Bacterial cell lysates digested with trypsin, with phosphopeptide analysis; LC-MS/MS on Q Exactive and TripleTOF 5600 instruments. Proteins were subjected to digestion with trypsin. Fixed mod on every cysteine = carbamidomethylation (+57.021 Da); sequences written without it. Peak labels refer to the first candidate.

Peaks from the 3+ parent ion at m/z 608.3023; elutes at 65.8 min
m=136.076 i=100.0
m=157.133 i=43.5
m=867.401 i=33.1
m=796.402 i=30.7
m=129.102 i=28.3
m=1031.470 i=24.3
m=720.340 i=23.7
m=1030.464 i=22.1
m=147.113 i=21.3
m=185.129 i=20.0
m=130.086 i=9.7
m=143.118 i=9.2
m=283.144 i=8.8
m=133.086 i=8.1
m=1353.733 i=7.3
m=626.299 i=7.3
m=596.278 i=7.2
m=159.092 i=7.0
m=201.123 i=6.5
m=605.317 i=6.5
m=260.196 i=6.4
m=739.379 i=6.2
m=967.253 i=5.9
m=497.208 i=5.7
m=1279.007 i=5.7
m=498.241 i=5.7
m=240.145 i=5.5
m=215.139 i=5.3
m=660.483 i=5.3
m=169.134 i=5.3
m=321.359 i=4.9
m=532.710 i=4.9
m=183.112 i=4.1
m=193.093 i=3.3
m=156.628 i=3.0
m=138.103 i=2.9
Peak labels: 147.113 y1, 498.241 y4, 626.299 y5, 739.379 y6, 796.402 y7, 497.208 b5, 596.278 b6, 129.102 y1-H2O, 130.086 y1-NH3, 720.340 b14-NH3++, 136.076 imm Y
Proposed peptide: SSQHGVINGFGIQMGYK (0.90)
PTMs: none; Molecular formula: C80H123N23O24S; Calculated monoisotopic mass: 1821.8832 Da; Mass error: +1.0 ppm; Explained intensity: 49%; Order not shown by the fragments: S1-G5, I7-F10, M14-Y16